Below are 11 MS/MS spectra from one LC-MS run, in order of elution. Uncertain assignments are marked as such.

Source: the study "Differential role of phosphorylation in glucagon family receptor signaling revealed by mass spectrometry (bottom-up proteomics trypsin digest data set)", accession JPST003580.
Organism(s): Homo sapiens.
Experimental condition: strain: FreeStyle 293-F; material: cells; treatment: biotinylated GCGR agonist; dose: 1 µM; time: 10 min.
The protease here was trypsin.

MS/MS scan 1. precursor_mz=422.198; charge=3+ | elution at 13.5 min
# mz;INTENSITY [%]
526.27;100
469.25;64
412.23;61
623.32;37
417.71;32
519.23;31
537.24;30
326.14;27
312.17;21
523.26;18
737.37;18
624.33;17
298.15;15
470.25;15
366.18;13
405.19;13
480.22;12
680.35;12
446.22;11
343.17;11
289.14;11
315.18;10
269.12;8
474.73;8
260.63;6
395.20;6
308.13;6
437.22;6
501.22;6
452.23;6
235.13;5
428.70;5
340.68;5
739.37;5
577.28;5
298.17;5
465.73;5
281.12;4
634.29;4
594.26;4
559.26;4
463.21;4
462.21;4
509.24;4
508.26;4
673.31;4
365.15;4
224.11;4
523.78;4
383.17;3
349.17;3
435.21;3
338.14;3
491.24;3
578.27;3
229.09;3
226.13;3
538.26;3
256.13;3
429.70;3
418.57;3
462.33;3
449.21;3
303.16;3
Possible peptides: no reliable match
Observed mass: 1263.572 Da

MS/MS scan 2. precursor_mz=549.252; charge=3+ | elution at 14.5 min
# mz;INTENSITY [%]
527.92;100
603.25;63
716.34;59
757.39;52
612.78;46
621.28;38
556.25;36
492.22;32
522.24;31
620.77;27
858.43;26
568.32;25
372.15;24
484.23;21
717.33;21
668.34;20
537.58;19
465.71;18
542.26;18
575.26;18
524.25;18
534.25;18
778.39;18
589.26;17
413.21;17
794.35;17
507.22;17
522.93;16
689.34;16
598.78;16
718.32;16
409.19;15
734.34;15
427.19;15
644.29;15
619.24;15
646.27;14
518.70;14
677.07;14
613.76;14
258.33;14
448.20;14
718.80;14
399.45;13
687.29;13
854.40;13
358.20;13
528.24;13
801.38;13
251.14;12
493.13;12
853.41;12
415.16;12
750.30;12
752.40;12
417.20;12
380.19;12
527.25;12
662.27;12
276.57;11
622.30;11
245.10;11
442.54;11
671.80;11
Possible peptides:
  [Carbamidomethyl]-RMEELHNQEM[Oxidation]QK (prob. 35%)
  RMEE[Carbamidomethyl]LHNQEM[Oxidation]QK (prob. 15%)
Localization is not certain.
Observed mass: 1644.734 Da
Peak assignments (first sequence): 372.15 (int NQE) | 380.19 (int ELH) | 465.71 (y7++) | 484.23 (b7++) | 522.24 (y8++) | 527.92 (prec-CH4SO+++) | 575.26 (a4) | 603.25 (b4) | 612.78 (b9++) | 662.27 (y5-NH3) | 716.34 (b5) | 853.41 (b6)

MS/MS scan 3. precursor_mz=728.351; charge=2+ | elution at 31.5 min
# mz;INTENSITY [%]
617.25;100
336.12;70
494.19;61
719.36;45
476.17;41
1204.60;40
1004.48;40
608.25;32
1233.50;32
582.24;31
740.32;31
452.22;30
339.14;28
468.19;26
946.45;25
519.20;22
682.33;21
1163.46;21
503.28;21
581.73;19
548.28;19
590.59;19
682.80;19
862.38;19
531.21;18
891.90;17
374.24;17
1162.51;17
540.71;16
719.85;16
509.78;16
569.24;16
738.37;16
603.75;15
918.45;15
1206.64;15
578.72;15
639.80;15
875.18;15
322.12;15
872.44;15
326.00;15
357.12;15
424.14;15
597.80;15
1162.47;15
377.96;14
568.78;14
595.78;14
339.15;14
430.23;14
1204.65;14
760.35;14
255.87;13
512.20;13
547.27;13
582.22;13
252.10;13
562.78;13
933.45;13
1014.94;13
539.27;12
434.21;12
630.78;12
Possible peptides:
  [Carbamidomethyl]-GHSLSDGLEEVQK (prob. 40%)
  GH[Carbamidomethyl]SLSDGLEEVQK (prob. 15%)
Localization is not certain.
Observed mass: 1454.687 Da
Peak assignments (first sequence): 339.14 (b3) | 374.24 (y3) | 434.21 (b4-H2O) | 452.22 (b4) | 503.28 (y4) | 539.27 (b5) | 719.36 (prec-H2O++) | 719.85 (prec-NH3++) | 1004.48 (y9) | 1204.60 (y11)

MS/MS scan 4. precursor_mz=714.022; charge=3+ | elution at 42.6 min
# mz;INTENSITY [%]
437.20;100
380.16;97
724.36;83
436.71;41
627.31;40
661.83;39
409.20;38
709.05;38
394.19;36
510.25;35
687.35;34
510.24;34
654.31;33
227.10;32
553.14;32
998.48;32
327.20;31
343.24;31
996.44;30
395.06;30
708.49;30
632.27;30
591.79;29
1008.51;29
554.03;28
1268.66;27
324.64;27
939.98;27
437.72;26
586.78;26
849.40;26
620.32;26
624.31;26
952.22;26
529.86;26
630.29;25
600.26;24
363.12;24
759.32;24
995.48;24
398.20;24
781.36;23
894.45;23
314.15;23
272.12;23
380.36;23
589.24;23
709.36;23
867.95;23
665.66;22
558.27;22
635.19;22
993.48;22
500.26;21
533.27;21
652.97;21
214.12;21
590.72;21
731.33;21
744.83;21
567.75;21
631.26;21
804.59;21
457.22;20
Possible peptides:
  [Carbamidomethyl]-HPDSHQLFIGNLPHEVDK (prob. 15%)
  HPDSH[Carbamidomethyl]QLFIGNLPHEVDK (prob. 10%)
  H[Carbamidomethyl]PDSHQLFIGNLPHEVDK (prob. 10%)
Localization is not certain.
Observed mass: 2139.044 Da
Peak assignments (first sequence): 314.15 (y5++) | 380.16 (b6++) | 436.71 (b7++) | 510.24 (b8++) | 558.27 (b9-NH3++) | 586.78 (b10-NH3++) | 627.31 (y5) | 631.26 (b5) | 724.36 (y6) | 759.32 (b6) | 939.98 (b16++) | 1008.51 (y9) | 1268.66 (y11)

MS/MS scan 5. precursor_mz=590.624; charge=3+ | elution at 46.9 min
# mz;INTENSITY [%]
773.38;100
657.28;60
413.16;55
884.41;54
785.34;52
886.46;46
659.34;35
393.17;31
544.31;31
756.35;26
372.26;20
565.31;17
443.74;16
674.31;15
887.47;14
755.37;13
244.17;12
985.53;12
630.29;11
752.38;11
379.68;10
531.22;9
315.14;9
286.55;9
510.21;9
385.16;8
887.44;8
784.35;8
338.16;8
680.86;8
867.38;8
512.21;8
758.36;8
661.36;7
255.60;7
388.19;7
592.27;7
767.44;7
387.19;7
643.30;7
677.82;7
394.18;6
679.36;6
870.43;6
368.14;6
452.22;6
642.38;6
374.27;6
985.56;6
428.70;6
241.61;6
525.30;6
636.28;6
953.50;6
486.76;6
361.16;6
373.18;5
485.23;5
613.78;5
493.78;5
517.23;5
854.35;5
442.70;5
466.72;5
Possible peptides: unassigned
Observed mass: 1768.850 Da

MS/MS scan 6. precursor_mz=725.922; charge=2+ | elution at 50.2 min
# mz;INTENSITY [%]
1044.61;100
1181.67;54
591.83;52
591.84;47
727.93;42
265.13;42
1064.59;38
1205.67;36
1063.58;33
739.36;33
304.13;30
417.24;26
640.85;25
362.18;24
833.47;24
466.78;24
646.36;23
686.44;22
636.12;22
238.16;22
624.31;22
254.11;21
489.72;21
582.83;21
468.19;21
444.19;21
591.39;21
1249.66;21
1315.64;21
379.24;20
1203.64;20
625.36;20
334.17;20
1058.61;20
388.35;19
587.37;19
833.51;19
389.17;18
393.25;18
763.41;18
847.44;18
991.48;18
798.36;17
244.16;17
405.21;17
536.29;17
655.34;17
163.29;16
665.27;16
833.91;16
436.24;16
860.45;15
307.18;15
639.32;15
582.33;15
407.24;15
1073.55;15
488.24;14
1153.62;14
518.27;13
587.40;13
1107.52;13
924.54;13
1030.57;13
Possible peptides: none found
Observed mass: 1449.829 Da

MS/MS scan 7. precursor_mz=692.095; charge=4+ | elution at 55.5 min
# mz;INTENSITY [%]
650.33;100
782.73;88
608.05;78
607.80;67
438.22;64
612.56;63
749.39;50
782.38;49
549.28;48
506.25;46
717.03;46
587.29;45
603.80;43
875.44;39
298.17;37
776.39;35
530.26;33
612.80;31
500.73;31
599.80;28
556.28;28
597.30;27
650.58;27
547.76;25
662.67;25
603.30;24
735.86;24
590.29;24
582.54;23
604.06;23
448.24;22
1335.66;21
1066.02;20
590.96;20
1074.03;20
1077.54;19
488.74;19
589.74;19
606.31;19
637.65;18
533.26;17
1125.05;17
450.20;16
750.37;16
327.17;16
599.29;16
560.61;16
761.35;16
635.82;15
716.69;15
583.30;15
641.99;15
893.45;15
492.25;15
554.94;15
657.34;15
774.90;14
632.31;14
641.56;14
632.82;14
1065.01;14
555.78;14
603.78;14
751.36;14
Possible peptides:
  [Carbamidomethyl]-LTTPTYGDLNHLVSATMSGVTTC[Carbamidomethyl]LR (prob. 25%)
  LTTPTYGDLNH[Carbamidomethyl]LVSATMSGVTTC[Carbamidomethyl]LR (prob. 5%)
Localization is not certain.
Observed mass: 2764.351 Da
Peak assignments (first sequence): 438.22 (y8-H2O++) | 448.24 (y3) | 549.28 (y4) | 632.31 (y5-H2O) | 635.82 (b11++) | 650.33 (y5) | 749.39 (y6) | 776.39 (b14-H2O++) | 875.44 (y8-H2O) | 893.45 (y8)

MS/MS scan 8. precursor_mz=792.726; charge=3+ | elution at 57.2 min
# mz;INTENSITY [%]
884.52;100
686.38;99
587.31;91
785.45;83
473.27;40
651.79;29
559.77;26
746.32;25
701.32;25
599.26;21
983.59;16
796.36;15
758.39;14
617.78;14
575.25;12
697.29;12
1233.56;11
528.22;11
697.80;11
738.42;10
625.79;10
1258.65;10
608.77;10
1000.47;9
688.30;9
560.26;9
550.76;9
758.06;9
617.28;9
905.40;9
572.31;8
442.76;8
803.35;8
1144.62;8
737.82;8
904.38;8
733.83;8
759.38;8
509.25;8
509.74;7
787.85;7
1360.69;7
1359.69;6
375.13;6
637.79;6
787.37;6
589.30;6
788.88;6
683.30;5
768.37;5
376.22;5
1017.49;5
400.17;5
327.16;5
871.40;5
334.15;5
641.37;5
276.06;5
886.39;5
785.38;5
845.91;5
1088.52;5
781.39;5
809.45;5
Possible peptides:
  GH[Carbamidomethyl]FEAFGTLTDC[Carbamidomethyl]VVVVNPQTK (prob. 45%)
  [Carbamidomethyl]-GHFEAFGTLTDC[Carbamidomethyl]VVVVNPQTK (prob. 10%)
  GHFE[Carbamidomethyl]AFGTLTDC[Carbamidomethyl]VVVVNPQTK (prob. 5%)
Localization is not certain.
Observed mass: 2375.156 Da
Peak assignments (first sequence): 375.13 (int DC[Carbamidomethyl]V) | 376.22 (y3) | 442.76 (y8++) | 473.27 (y4) | 509.25 (b9++) | 528.22 (b4) | 550.76 (b10-H2O++) | 559.77 (b10++) | 572.31 (y10++) | 587.31 (y5) | 599.26 (b5) | 617.28 (b11++) | 686.38 (y6) | 688.30 (b12-H2O++) | 697.29 (b12++) | 737.82 (b13-H2O++) | 746.32 (b6) | 785.45 (y7) | 787.37 (b14-H2O++) | 796.36 (b14++) | 803.35 (b7) | 845.91 (b15++) | 884.52 (y8) | 886.39 (b8-H2O) | 904.38 (b8) | 983.59 (y9) | 1017.49 (b9) | 1233.56 (b11) | 1258.65 (y11) | 1359.69 (y12) | 1360.69 (y12 isotope)

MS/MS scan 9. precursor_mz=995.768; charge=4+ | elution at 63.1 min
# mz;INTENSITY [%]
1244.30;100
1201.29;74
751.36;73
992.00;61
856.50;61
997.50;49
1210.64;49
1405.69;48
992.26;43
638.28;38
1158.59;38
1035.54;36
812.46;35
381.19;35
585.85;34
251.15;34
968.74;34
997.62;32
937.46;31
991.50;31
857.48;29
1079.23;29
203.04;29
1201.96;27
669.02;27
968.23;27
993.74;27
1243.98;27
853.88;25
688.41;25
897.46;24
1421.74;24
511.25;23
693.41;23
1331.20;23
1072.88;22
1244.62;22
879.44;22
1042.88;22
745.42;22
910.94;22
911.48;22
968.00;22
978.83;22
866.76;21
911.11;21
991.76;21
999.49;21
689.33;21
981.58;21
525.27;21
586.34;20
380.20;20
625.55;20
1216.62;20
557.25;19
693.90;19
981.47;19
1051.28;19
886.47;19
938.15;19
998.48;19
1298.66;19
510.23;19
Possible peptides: unknown
Observed mass: 3979.043 Da

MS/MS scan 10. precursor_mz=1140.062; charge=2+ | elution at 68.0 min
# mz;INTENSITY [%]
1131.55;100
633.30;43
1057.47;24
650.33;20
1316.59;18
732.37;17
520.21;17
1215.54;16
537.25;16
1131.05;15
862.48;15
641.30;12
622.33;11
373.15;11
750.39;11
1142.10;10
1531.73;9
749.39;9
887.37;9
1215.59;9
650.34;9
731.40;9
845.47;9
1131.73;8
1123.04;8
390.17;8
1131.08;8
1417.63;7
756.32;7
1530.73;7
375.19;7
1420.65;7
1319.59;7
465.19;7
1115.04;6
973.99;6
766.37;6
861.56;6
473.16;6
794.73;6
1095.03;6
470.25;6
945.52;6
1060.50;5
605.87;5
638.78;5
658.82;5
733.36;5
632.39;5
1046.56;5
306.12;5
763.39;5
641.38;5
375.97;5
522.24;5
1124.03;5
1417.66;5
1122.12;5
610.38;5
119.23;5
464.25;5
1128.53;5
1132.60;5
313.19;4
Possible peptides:
  [Carbamidomethyl]-QFGFIVLTTSAGIMDHEEAR (prob. 65%)
Observed mass: 2278.109 Da
Peak assignments: 373.15 (b3-NH3) | 375.19 (y3) | 520.21 (b4-NH3) | 537.25 (b4) | 633.30 (b5-NH3) | 641.30 (y5) | 650.33 (b5) | 731.40 (b6-H2O) | 732.37 (b6-NH3) | 749.39 (b6) | 756.32 (y6) | 862.48 (b7) | 887.37 (y7) | 945.52 (b8-H2O) | 973.99 (y18++) | 1046.56 (b9-H2O) | 1057.47 (y9) | 1131.05 (prec-H2O++) | 1131.55 (prec-NH3++) | 1215.54 (y11) | 1316.59 (y12) | 1417.63 (y13) | 1530.73 (y14) | 1531.73 (y14 isotope)

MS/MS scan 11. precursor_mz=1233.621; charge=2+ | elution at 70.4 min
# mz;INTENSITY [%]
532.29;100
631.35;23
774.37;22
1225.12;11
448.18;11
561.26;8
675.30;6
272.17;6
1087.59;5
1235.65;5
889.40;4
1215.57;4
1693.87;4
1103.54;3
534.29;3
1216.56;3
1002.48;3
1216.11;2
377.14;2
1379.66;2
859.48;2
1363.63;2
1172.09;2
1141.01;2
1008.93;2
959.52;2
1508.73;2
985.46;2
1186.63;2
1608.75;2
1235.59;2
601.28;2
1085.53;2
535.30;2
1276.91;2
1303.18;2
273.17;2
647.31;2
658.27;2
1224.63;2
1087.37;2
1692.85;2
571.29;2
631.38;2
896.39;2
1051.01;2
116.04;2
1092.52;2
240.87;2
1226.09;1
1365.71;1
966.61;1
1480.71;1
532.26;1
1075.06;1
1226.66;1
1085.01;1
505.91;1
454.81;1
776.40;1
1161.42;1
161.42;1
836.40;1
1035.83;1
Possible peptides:
  [Carbamidomethyl]-FDGALNVDLTEFQTNLVPYPR (prob. 70%)
Observed mass: 2465.227 Da
Peak assignments: 272.17 (y2) | 377.14 (b3) | 448.18 (b4) | 532.29 (y4) | 561.26 (b5) | 631.35 (y5) | 647.31 (a6) | 658.27 (b6-NH3) | 675.30 (b6) | 774.37 (b7) | 889.40 (b8) | 959.52 (y8) | 985.46 (b9-NH3) | 1002.48 (b9) | 1085.53 (b10-H2O) | 1087.59 (y9) | 1103.54 (b10) | 1224.63 (prec-H2O++) | 1225.12 (prec-NH3++) | 1379.66 (b12) | 1608.75 (b14) | 1692.85 (y14)